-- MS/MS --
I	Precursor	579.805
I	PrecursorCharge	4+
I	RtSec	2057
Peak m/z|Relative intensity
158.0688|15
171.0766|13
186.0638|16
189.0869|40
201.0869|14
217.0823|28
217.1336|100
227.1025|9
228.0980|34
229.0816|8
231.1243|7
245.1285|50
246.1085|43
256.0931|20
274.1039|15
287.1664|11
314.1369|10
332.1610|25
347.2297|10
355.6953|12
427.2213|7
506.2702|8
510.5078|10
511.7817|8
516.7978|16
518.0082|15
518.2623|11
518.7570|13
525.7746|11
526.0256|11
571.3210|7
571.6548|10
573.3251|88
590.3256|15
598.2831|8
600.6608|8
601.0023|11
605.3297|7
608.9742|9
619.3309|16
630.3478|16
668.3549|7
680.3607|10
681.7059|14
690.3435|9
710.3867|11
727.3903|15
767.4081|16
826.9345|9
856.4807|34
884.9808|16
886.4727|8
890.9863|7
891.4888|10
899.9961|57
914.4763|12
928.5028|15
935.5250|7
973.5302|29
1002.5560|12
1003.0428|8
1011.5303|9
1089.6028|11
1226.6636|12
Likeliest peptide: SE[Carbamidomethyl]PFSPSLRPEPPKHPESIK, probability 30%; else [Carbamidomethyl]-SEPFSPSLRPEPPKHPESIK, probability 5%; else another sequence or form, probability 65%
Measured neutral mass: 2315.191 Da
Annotation under the best match: 246.1085: a2; 256.0931: b2-H2O; 274.1039: b2; 287.1664: y5++; 314.1369: internal PES; 332.1610: internal PFS; 347.2297: y3; 355.6953: y6++; 427.2213: internal PESI; 516.7978: y9++; 571.3210: y15+++; 571.6548: y15+++ iso1; 573.3251: y5; 681.7059: y18+++; 710.3867: y6; 856.4807: y15++; 890.9863: y16-H2O++; 891.4888: y16-NH3++; 899.9961: y16++; 935.5250: y8; 973.5302: y17++

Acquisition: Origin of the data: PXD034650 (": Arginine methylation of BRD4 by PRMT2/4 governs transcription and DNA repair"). The biological material was derived from Homo sapiens. The study asks how PRMT2/4-mediated arginine methylation regulates BRD4 in transcription and DNA repair. Myc-BRD4 expressed in HEK293T cells was immunoprecipitated, gel-separated and digested to map arginine methylation sites by LC-MS/MS. Myc-BRD4 immunoprecipitated from transfected HEK293T, SDS-PAGE band excised, in-gel trypsin digestion; nanoLC C18 (50 cm) 180 min gradient on Orbitrap Fusion Lumos, DDA with alternating HCD/ETD. The enzyme used for digestion was trypsin. Tandem mass spectra were obtained on Orbitrap Fusion Lumos by means of HCD fragmentation.